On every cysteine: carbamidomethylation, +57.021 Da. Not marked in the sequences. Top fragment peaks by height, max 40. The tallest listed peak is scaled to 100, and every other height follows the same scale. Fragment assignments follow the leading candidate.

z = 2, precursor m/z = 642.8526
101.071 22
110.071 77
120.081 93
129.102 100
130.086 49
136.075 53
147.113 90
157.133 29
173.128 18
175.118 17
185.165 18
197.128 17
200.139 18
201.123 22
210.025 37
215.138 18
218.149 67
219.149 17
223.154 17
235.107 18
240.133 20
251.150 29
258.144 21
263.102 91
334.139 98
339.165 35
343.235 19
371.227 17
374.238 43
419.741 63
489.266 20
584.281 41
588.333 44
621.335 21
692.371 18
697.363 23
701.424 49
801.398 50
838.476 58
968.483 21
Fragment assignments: y1 (147.11); y2 (218.15); y4 (374.24); y5 (489.27); y6 (588.33); y7 (701.42); y8 (838.48); y8^2 (419.74); b2 (263.10); b3 (334.14); b5 (584.28); b6 (697.36); b9 (968.48); y1-H2O (129.10); y1-NH3 (130.09); y2-H2O (200.14); y2-NH3 (201.12); a2 (235.11); int. IH-CO (223.15); int. IH (251.15); imm(H) (110.07); imm(F) (120.08)
Match: FDAIHIVDGVAK
Estimated probability: 99%
Elemental formula: C59H93N15O17
Share of listed intensity explained: 72%
Bond coverage: 10 of 11
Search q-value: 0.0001
Observed mass: 1283.691 Da

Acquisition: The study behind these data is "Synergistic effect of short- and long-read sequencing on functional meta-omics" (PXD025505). Recorded for this sample: organism: human gut metagenome; material: feces; clinical group: healthy; extract: protein fraction from sequential DNA/RNA/protein extraction, in-gel tryptic digest. The peptides come from proteins digested with trypsin. Measurements were performed with Q Exactive HF as the instrument.